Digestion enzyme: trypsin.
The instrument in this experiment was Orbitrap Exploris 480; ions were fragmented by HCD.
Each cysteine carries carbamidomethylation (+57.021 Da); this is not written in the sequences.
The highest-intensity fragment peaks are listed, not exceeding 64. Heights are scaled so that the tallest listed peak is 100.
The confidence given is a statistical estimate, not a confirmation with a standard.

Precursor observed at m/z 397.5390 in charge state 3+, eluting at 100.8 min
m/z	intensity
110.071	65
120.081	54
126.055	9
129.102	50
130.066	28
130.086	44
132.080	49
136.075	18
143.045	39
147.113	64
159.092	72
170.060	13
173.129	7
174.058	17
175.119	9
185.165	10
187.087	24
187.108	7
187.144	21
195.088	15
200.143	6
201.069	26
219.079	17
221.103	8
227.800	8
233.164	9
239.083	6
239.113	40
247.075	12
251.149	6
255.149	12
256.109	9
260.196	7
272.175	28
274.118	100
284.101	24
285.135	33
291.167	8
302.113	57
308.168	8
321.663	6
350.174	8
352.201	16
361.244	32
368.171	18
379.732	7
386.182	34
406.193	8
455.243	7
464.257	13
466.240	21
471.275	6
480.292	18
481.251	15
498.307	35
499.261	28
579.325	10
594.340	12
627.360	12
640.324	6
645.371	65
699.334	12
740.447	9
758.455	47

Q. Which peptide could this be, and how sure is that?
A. MDWIFHTIK
Posterior probability: 99%

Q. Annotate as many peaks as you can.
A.
- 159.092: imm(W)
- 645.371: y5
- 110.071: imm(H)
- 147.113: y1
- 120.081: imm(F)
- 129.102: y1-H2O
- 758.455: y6
- 130.086: y1-NH3
- 498.307: y4
- 386.182: FHT internal
- 361.244: y3
- 368.171: FHT-H2O internal
- 480.292: y4-H2O
- 219.079: a2
- 352.201: HTI internal
- 464.257: y7-NH3 2+
- 627.360: y5-H2O
- 247.075: b2
- 740.447: y6-H2O
- 260.196: y2
- 379.732: y6 2+